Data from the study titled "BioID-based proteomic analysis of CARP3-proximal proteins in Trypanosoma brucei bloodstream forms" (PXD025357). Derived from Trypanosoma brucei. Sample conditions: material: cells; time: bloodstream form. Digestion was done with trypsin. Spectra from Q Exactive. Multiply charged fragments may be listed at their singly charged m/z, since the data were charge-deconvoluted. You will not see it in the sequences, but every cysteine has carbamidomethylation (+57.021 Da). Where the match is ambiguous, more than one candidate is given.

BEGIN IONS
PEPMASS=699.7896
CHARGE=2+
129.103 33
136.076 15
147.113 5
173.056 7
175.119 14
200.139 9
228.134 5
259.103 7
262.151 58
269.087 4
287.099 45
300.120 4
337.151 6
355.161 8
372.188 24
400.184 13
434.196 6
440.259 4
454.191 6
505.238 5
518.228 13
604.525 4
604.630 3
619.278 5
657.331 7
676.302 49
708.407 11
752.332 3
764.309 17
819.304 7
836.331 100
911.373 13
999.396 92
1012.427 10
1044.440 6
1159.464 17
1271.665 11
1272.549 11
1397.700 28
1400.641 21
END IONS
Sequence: GDNLYCGNAGDSR
Confidence: confident, 99%
Modified residues: only the fixed ones; Elemental formula: C54H83N19O23S; Calculated monoisotopic mass: 1397.5630 Da; Bond coverage: 10 of 12; Organism: Trypanosoma brucei; Residues whose order the peaks leave open: G1-D2, G10-D11
Marked peaks: 136.076 imm(Y); 173.056 b2+; 175.119 y1+; 200.139 int NL-CO; 228.134 int NL; 259.103 a3+; 262.151 y2+; 269.087 b3-H2O+; 287.099 b3+; 372.188 a4+; 400.184 b4+; 434.196 y4+; 505.238 y5+; 619.278 y6+; 676.302 y7+; 819.304 y8-NH3+; 836.331 y8+; 999.396 y9+